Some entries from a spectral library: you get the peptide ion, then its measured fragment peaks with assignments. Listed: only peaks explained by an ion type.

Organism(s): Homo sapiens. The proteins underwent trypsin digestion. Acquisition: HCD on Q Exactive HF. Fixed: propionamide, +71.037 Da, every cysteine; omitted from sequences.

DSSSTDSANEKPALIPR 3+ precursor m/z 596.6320
175.071 496 a2
175.119 83 y1
185.056 147 b2-H2O
203.066 235 b2
226.080 54 NE-H2O internal
244.093 106 NE internal
255.143 52 y2-NH3
272.088 187 b3-H2O
272.172 214 y2
304.112 35 STD internal
333.720 119 y6²⁺
359.117 57 b4-H2O
385.252 68 y3
426.234 94 EKPA internal
498.332 66 y4
519.300 38 y9²⁺
554.826 96 y10²⁺
569.370 62 y5
598.344 223 y11²⁺
647.341 35 y12-NH3²⁺
655.854 193 y12²⁺
666.430 999 y6
697.863 57 y13-NH3²⁺
706.383 253 y13²⁺
741.377 42 y14-NH3²⁺
749.897 266 y14²⁺
784.891 38 y15-NH3²⁺
793.414 243 y15²⁺
794.513 139 y7
923.567 95 y8
1020.576 45 y9-NH3
1037.609 142 y9
Certainty: almost certain

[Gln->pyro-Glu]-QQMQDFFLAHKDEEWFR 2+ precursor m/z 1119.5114
175.119 211 y1
240.097 111 b2
244.093 111 QD internal
260.107 134 QM internal
266.161 47 HK internal
322.188 76 y2
343.143 37 a3
371.139 222 b3
375.133 210 MQD internal
388.167 79 QMQ internal
391.159 57 QDF internal
499.198 162 b4
508.268 212 y3
573.768 81 y8²⁺
597.198 113 b5-NH3
609.283 50 y9²⁺
614.224 999 b5
637.309 152 y4
665.831 61 y10²⁺
733.294 99 a6
739.365 120 y11²⁺
744.264 39 b6-NH3
761.292 481 b6
766.351 411 y5
812.895 405 y12²⁺
870.413 78 y13²⁺
870.913 97 y13²⁺ M+1
881.376 431 y6
908.361 240 b7
925.921 39 y14-NH3²⁺
934.449 54 y14²⁺
992.446 36 y7-NH3
999.955 57 y15²⁺
1000.457 80 y15²⁺ M+1
1009.473 497 y7
1021.438 64 b8
1111.002 287 p-NH3²⁺
1146.535 921 y8
1200.549 58 y9-NH3
1217.572 881 y9
1229.545 89 b10
1330.657 553 y10
1357.635 123 b11
1472.669 129 b12
1477.723 390 y11
1601.705 47 b13
1624.791 146 y12
1730.754 79 b14
1739.820 171 y13
Certainty: almost certain

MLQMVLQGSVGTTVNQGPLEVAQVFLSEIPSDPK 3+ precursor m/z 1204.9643
299.173 46 LQG internal
300.119 85 PSD internal
340.189 58 PLE internal
373.191 121 b3
504.232 87 b4
525.268 46 y5-H2O
543.278 999 y5
575.307 41 a5
603.300 187 b5
638.352 56 y6-H2O
656.362 172 y6
716.385 128 b6
785.407 96 y7
844.437 145 b7
872.437 279 y8
901.466 97 b8
926.493 46 y17-NH3²⁺
970.491 62 b9-H2O
985.523 132 y9
988.502 96 b9
1069.555 154 b10-H2O
1132.589 326 y10
1231.661 137 y11
1359.717 97 y12
1427.745 53 b14-H2O
1430.755 227 y13
1529.823 118 y14
1658.877 55 y15
1687.850 72 b16
1744.870 51 b17
1926.035 71 y18
Certainty: almost certain